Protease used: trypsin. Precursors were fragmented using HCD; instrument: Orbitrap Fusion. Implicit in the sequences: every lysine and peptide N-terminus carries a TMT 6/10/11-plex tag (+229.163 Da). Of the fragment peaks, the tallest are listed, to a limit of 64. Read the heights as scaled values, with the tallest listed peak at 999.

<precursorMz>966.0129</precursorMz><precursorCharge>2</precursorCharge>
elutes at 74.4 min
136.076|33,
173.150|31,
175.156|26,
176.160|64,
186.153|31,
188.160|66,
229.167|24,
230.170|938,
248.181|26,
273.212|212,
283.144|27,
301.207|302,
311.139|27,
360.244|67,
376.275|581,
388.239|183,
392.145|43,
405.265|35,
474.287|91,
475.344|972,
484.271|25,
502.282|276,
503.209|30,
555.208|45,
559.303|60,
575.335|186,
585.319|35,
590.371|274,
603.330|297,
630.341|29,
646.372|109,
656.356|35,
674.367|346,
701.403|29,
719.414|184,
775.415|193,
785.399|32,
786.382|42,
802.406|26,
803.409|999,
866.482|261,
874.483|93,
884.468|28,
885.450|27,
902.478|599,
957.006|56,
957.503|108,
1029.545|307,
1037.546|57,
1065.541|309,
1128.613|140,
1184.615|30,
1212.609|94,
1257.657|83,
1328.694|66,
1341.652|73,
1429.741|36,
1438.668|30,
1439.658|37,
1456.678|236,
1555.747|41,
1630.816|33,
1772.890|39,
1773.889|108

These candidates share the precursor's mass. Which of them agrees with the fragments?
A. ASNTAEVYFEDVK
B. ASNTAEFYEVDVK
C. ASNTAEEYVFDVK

Answer: A
Matched ions (b and y): 23 for A, 17 for B and 17 for C.

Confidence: 99%
Assignments: y1 = 376.275, y2 = 475.344, y3 = 590.371, y4 = 719.414, y5 = 866.482, y6 = 1029.545, y7 = 1128.613, y8 = 1257.657, y9 = 1328.694, y10 = 1429.741, y12 = 1630.816, b1 = 301.207, b2 = 388.239, b3 = 502.282, b4 = 603.330, b5 = 674.367, b6 = 803.409, b7 = 902.478, b8 = 1065.541, b9 = 1212.609, b10 = 1341.652, b11 = 1456.678, b12 = 1555.747, y4-H2O = 701.403, b3-H2O = 484.271, b4-H2O = 585.319, b5-H2O = 656.356, b6-H2O = 785.399, b6-NH3 = 786.382, b7-H2O = 884.468, b7-NH3 = 885.450, b11-H2O = 1438.668, b11-NH3 = 1439.658, a1 = 273.212, a2 = 360.244, a3 = 474.287, a4 = 575.335, a5 = 646.372, a6 = 775.415, a7 = 874.483, a8 = 1037.546, a9 = 1184.615, parent-H2O²⁺ = 957.006, parent-NH3²⁺ = 957.503, internal YF-CO = 283.144, internal YF = 311.139, internal FED = 392.145, internal YFED = 555.208, immonium Y = 136.076, intact tag = 230.170